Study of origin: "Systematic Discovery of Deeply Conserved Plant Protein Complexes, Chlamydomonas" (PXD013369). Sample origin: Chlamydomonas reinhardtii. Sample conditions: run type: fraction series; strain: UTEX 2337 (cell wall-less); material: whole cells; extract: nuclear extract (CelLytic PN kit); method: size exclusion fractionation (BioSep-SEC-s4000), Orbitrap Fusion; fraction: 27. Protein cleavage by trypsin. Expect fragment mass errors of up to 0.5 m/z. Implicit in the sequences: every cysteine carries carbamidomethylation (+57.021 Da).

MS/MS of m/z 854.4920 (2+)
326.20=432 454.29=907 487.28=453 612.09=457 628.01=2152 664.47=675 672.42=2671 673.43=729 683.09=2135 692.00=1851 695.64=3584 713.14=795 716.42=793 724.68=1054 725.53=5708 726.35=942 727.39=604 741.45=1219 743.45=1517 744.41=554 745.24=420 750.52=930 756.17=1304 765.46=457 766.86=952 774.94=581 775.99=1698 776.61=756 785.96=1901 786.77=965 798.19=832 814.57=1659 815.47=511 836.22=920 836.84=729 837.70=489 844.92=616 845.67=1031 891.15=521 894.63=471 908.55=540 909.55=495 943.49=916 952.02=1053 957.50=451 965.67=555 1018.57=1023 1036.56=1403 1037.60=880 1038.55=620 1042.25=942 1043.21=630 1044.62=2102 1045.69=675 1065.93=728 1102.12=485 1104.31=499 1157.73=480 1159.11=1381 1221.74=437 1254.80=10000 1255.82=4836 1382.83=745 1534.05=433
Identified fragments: 487.28 [y4], 672.42 [y6], 743.45 [y7], 814.57 [y8], 943.49 [y9], 1044.62 [y10], 1157.73 [y11], 1254.80 [y12], 628.01 [y12++], 1382.83 [y13], 692.00 [y13++], 741.45 [y14++], 798.19 [y15++], 326.20 [b3], 454.29 [b4], 664.47 [b6], 765.46 [b7], 894.63 [b8], 965.67 [b9], 1036.56 [b10], 1221.74 [b12], 1534.05 [b15], 725.53 [y7-H2O], 683.09 [y13-H2O++], 1018.57 [b10-H2O], 845.67 [p-H2O++], 673.43 [y6 13C], 726.35 [y7-H2O 13C], 744.41 [y7 13C], 815.47 [y8 13C], 1037.60 [b10 13C], 1045.69 [y10 13C], 1255.82 [y12 13C]
Rank 1: ILVQPITEAAGQQALR (confidence 99%)
PTMs: none | Monoisotopic mass: 1706.9679 Da | Mass error: +0.9 ppm | Explained intensity: 65% | Protein: Uncharacterized protein (CHLRE_06g280050v5, A0A2K3DPK1) | Protein positions: 932-947 | Species: Chlamydomonas reinhardtii | Residues the ladder does not order: G11-Q12, Q13-L15